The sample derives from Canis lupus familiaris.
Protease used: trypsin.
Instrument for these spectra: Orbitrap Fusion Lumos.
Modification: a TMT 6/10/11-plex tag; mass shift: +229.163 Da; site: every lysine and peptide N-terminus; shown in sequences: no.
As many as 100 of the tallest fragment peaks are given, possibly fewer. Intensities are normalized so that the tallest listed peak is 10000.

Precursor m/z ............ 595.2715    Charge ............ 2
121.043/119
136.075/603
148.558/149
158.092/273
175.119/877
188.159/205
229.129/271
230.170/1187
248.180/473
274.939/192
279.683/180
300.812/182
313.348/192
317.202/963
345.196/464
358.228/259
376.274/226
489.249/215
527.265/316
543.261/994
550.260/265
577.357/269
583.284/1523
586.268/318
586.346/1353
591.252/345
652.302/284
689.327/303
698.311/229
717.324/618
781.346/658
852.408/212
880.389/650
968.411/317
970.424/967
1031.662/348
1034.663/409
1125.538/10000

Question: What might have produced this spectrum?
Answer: DM[Oxidation]DSSYAR
Est. probability: 99%

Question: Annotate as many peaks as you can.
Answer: immonium Y 136.075; y1-NH3 158.092; y1 175.119; y2-NH3 229.129; whole tag 230.170; a1 317.202; b1 345.196; b3-CH4SO 543.261; y5 583.284; precursor-H2O++ 586.268; y6 698.311; b5-CH4SO 717.324; y7-CH4SO 781.346; b6-CH4SO 880.389

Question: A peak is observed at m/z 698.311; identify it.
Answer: The peak at m/z 698.311 belongs to y6, i.e. the last 6 residues (DSSYAR), charge 1+.

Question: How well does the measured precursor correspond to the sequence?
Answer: The calculated m/z is 595.2715, so the error is 0.0 ppm.

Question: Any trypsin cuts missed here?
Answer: No missed sites.

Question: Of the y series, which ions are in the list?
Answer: y1, y5 and y6.